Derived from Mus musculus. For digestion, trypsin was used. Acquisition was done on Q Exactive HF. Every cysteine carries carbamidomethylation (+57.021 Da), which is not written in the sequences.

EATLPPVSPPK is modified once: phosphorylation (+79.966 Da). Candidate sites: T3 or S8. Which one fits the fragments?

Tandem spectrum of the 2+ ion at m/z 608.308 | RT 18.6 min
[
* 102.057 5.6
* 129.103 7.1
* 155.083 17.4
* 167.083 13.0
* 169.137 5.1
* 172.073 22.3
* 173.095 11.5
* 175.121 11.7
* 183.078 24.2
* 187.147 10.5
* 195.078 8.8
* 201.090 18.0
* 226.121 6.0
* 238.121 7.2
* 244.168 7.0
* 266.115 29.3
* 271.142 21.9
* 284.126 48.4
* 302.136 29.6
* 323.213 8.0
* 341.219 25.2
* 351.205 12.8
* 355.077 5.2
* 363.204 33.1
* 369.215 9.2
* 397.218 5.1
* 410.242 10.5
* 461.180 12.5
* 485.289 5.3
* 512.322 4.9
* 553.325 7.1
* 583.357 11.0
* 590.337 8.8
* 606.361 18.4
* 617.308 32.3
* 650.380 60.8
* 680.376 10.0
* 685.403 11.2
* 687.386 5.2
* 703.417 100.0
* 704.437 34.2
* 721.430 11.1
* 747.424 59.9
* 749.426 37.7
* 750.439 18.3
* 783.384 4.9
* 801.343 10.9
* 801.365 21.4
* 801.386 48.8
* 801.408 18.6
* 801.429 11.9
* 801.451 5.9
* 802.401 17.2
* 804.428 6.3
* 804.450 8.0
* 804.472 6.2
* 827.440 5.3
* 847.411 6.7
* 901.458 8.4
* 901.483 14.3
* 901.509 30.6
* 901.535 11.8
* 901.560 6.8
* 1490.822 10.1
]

Site assignment: S8 (EATLPPVS[Phospho]PPK). Checked against b3 at 302.136 and y7 at 801.386: S8 fits, no fit for T3.

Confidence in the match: 0.99
Fragment annotation:
- a1, 102.06
- y1-H2O, 129.10
- a2, 173.10
- b2-H2O, 183.08
- b2, 201.09
- y2, 244.17
- b3-H2O, 284.13
- b3, 302.14
- y3, 341.22
- y4-H3PO4, 410.24
- PPVS[Phospho] internal, 461.18
- y6-H3PO4, 606.36
- y7-H3PO4, 703.42
- y7-H2O, 783.38
- y7, 801.39